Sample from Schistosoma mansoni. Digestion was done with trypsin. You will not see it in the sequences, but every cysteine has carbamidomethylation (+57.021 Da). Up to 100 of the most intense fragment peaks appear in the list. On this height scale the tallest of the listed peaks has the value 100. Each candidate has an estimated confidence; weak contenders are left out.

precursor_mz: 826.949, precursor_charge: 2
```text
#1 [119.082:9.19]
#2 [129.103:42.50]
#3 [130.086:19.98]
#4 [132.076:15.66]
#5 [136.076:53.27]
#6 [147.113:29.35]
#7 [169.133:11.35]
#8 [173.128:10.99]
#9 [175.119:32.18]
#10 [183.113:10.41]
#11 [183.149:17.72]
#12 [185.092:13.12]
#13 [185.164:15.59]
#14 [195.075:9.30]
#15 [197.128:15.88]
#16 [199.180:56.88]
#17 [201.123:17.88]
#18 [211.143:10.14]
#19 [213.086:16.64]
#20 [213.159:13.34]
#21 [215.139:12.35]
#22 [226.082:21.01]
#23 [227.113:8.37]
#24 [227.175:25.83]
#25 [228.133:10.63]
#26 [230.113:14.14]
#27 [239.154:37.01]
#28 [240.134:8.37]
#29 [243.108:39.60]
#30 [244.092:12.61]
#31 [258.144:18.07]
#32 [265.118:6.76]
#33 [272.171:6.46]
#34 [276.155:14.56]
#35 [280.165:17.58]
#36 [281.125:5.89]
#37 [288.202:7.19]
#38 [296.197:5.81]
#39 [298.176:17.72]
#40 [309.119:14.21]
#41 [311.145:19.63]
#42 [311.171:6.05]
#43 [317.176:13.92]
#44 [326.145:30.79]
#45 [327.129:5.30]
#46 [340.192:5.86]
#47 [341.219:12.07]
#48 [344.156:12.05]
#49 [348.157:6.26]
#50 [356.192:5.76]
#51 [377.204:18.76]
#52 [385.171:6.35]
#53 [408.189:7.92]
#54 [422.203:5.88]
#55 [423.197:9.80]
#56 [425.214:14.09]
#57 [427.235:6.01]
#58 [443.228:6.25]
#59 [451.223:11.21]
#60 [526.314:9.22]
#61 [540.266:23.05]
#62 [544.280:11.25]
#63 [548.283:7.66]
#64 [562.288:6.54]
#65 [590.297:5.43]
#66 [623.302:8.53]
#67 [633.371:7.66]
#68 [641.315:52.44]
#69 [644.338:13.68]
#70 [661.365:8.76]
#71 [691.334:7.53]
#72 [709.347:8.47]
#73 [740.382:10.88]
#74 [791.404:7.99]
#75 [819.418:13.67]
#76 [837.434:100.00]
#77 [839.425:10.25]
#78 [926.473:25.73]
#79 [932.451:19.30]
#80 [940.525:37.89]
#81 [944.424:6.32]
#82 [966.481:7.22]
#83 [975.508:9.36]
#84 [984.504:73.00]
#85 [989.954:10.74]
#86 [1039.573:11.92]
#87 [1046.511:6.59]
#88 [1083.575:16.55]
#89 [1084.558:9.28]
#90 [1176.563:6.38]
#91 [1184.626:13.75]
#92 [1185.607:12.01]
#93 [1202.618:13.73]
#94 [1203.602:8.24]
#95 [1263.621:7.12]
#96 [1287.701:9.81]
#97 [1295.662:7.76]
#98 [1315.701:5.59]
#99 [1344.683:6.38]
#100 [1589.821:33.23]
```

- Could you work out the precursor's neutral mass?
  Neutral mass: 1651.883 Da; formula: (m/z − 1.00728) × 2.

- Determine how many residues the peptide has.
  Its length is 14 residues.

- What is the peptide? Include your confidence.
  LINQTVFPVTYTEK
P(correct): 0.99
Alternatives: -

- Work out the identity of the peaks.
  m/z 129.103: y1-H2O
m/z 130.086: y1-NH3
m/z 136.076: Y immonium
m/z 147.113: y1
m/z 199.180: a2
m/z 227.175: b2
m/z 258.144: y2-H2O
m/z 276.155: y2
m/z 280.165: int PVT-H2O
m/z 298.176: int PVT
m/z 326.145: int NQT-H2O
m/z 341.219: b3
m/z 344.156: int NQT
m/z 356.192: int INQ
m/z 377.204: y3
m/z 443.228: int NQTV
m/z 540.266: y4
m/z 562.288: int PVTYT
m/z 623.302: y5-H2O
m/z 641.315: y5
m/z 691.334: int PVTYTE
m/z 740.382: y6
m/z 819.418: y7-H2O
m/z 837.434: y7
m/z 984.504: y8
m/z 1083.575: y9
m/z 1184.626: y10
m/z 1295.662: y11-NH3

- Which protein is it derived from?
  N-terminal methionine N(alpha)-acetyltransferase NatE (G4V884), residues 43 to 56.